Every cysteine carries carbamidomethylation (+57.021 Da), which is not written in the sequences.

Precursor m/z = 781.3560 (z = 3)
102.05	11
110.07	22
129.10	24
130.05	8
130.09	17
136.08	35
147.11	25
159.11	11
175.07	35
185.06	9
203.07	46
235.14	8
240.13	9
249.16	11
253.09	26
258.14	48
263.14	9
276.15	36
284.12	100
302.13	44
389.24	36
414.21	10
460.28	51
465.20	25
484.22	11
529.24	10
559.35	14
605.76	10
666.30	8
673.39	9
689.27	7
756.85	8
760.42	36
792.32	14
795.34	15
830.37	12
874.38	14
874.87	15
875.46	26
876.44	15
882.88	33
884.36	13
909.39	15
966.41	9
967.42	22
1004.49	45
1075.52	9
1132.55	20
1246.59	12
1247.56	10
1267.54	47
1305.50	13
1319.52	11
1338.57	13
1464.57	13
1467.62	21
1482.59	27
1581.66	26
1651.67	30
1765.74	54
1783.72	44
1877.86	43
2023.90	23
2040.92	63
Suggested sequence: DSVYIHDHENGAEDSNVALEK, very strong, 99%
PTMs: none; Precursor mass error: +0.1 ppm; Share of listed intensity explained: 78%; Measured neutral mass: 2341.046 Da; Order not shown by the fragments: D1-S2, H6-D7
Explained peaks: 102.05 -> E immonium, 110.07 -> H immonium, 129.10 -> y1-H2O, 130.09 -> y1-NH3, 136.08 -> Y immonium, 147.11 -> y1, 175.07 -> a2, 185.06 -> b2-H2O, 203.07 -> b2, 235.14 -> internal VY-CO, 253.09 -> internal HD, 258.14 -> y2-H2O, 263.14 -> internal VY, 276.15 -> y2, 284.12 -> b3-H2O, 302.13 -> b3, 389.24 -> y3, 414.21 -> internal YIH, 460.28 -> y4, 465.20 -> b4, 484.22 -> b8++, 529.24 -> internal YIHD, 559.35 -> y5, 605.76 -> b10++, 673.39 -> y6, 756.85 -> y14++, 760.42 -> y7, 830.37 -> b7, 874.38 -> y16-NH3++, 882.88 -> y16++, 967.42 -> b8, 1004.49 -> y9, 1075.52 -> y10, 1132.55 -> y11, 1246.59 -> y12, 1267.54 -> b11, 1338.57 -> b12, 1467.62 -> b13, 1651.67 -> b15-H2O, 1783.72 -> b16, 1877.86 -> y17, 2023.90 -> y18-NH3, 2040.92 -> y18

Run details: The enzyme used for digestion was trypsin. Spectra were acquired on Orbitrap Fusion Lumos.